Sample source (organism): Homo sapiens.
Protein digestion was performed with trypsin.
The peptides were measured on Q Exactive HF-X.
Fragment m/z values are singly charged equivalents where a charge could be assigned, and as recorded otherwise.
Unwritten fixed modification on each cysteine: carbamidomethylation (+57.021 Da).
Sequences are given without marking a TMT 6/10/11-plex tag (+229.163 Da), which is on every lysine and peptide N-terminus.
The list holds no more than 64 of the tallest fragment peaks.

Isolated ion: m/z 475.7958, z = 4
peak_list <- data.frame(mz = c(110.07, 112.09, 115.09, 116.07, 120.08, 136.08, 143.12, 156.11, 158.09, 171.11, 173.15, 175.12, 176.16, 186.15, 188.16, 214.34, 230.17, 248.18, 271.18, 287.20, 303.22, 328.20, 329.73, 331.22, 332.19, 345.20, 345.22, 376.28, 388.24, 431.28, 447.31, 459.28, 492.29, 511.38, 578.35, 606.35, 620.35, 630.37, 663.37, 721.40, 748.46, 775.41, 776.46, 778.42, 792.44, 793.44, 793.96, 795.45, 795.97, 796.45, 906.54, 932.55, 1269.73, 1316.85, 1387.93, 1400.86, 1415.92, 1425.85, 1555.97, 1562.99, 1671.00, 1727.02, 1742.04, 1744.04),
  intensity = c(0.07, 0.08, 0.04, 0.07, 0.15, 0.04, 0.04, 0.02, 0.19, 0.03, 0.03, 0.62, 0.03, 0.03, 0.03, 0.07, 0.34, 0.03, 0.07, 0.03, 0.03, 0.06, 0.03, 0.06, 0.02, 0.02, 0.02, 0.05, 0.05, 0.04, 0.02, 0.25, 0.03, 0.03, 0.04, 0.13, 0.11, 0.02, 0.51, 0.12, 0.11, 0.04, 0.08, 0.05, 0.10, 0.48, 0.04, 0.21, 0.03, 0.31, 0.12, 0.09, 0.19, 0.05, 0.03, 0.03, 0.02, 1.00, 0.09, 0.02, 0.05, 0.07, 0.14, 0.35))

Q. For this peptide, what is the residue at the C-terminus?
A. R, that is, arginine.

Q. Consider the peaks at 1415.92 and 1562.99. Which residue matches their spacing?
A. A difference of 147.07 is observed; it matches phenylalanine (F), residue mass 147.07.

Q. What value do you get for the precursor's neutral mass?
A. Neutral mass = 4 × (m/z − 1.00728) = 1899.154 Da.

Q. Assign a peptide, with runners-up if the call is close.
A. DGTVKKVFYR, high, 98%

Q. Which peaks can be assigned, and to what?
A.
| m/z | ion |
|---|---|
| 175.12 | y1 |
| 1555.97 | y9 |
| 345.20 | b1 |
| 1316.85 | b6 |
| 1415.92 | b7 |
| 1562.99 | b8 |
| 158.09 | y1-NH3 |
| 1387.93 | a7 |
| 112.09 | immonium R-NH3 |
| 120.08 | immonium F |
| 136.08 | immonium Y |
| 230.17 | cleaved tag |

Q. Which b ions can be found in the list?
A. b1, b6, b7 and b8.